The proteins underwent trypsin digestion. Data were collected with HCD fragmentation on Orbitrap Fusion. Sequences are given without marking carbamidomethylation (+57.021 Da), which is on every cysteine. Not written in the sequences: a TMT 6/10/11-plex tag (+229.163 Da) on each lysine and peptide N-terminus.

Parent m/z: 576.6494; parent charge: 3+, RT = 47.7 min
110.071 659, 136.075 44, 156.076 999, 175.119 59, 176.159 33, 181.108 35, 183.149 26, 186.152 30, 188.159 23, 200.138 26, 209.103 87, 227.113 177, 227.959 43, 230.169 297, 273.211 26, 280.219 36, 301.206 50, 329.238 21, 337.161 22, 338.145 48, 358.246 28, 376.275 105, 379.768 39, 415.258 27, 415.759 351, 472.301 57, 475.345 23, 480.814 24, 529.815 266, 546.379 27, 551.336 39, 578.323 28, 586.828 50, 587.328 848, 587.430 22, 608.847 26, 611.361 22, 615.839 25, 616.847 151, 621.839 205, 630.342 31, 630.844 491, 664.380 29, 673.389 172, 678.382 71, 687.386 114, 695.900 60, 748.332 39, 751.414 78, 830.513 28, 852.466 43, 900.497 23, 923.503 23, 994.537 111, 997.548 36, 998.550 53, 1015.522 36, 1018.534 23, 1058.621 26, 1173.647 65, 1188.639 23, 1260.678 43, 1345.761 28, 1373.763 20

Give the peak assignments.
156.076 -> y_1; 227.113 -> y_2; 587.430 -> b_1; 358.246 -> b_2++; 830.513 -> b_3; 415.759 -> b_3++; 472.301 -> b_4++; 1058.621 -> b_5; 529.815 -> b_5++; 1173.647 -> b_6; 587.328 -> b_6++; 1260.678 -> b_7; 630.844 -> b_7++; 1373.763 -> b_8; 687.386 -> b_8++; 751.414 -> b_9++; 209.103 -> y_2-H2O; 337.161 -> y_3-H2O; 338.145 -> y_3-NH3; 578.323 -> b_6-H2O++; 621.839 -> b_7-H2O++; 678.382 -> b_8-H2O++; 1345.761 -> a_8; 110.071 -> immonium H; 230.169 -> cleaved tag

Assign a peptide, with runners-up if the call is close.
KQDLDDSLQAH
ID confidence: confident, 99%

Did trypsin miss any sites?
1 found, after K1.

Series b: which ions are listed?
b1, b2, b3, b4, b5, b6, b7, b8 and b9.

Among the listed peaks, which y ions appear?
y1 and y2.